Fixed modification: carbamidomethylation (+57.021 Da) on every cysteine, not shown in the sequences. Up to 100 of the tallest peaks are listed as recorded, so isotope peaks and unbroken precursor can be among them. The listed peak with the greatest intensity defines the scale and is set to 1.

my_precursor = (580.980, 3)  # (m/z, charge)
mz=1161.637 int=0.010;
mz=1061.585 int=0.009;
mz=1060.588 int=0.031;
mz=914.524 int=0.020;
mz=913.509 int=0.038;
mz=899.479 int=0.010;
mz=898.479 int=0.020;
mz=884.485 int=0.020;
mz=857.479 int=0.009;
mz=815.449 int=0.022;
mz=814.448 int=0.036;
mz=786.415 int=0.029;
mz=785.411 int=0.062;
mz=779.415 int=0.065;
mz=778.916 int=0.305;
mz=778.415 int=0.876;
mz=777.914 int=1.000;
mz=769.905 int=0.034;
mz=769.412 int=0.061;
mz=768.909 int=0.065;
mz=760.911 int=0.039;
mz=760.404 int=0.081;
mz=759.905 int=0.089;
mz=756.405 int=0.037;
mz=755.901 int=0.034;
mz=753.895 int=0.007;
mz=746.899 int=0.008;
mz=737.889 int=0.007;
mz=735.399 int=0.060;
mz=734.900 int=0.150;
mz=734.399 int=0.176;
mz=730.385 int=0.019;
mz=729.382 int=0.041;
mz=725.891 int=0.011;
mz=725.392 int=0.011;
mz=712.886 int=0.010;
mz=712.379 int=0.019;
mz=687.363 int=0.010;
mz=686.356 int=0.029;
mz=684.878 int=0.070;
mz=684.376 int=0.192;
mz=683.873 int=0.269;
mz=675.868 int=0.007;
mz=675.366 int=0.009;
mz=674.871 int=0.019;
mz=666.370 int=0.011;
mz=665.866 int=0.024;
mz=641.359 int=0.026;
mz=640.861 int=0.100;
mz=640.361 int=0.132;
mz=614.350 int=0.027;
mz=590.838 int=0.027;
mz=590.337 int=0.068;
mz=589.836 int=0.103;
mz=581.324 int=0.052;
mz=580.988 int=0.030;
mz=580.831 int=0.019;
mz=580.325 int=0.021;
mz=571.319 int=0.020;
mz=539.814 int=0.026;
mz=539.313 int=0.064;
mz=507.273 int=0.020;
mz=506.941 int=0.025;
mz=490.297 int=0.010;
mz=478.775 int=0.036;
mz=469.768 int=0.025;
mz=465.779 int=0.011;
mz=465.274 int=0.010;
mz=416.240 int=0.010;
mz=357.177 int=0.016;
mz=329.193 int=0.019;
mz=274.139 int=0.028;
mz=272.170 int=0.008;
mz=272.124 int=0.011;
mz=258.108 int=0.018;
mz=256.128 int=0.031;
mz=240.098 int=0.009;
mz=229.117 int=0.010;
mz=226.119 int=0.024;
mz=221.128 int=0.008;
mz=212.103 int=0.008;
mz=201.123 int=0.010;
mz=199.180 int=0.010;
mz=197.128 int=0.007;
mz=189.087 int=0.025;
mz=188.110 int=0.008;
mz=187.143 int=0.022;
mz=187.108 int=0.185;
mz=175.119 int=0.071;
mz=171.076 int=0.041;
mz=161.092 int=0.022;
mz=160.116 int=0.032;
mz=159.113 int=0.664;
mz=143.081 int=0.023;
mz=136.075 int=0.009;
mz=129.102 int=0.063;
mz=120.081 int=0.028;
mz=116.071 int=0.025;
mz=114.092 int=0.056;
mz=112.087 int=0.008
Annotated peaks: 490.297 y4, 416.240 y7^2 +QGR, 465.779 y8^2 +V, 539.313 y9^2 +F, 589.836 y10^2 +T, 640.361 y11^2 +T, 683.873 y12^2 +S, 734.399 y13^2 +T, 777.914 y14^2 +S, 187.108 b2 +SV, 274.139 b3 +S, 814.448 y7-17, 913.509 y8-17, 1060.588 y9-17, 1161.637 y10-17, 674.871 y12-18^2, 725.392 y13-18^2, 725.891 y13-17^2, 768.909 y14-18^2, 256.128 b3-18, 357.177 b4-18, 159.113 a2, 161.092 internal ST-28, 171.076 internal ST-18, 189.087 internal ST, 112.087 immonium R-17, 120.081 immonium F, 160.116 a2 isotope, 188.110 b2 isotope, 539.814 y9^2 isotope, 590.337 y10^2 isotope, 590.838 y10^2 2nd isotope, 640.861 y11^2 isotope, 641.359 y11^2 2nd isotope, 684.376 y12^2 isotope, 684.878 y12^2 2nd isotope, 734.900 y13^2 isotope, 735.399 y13^2 2nd isotope, 769.412 y14-18^2 isotope, 778.415 y14^2 isotope, 778.916 y14^2 2nd isotope, 779.415 y14^2 3rd isotope, 815.449 y7-17 isotope, 1061.585 y9-17 isotope
Possible sequences:
1) SVSTSTTFVQGRRITT	0.99
Modifications: none
Monoisotopic mass: 1739.9166 Da
Share of listed intensity explained: 79%
Protein match: DnaJ homolog subfamily B member 2 (DNAJB2, P25686)
Protein positions: 166-181
Stretches of unproven order: S1-V2, Q10-R12, R13-T16

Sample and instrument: organism=Homo sapiens. For these spectra the fragmentation method was HCD.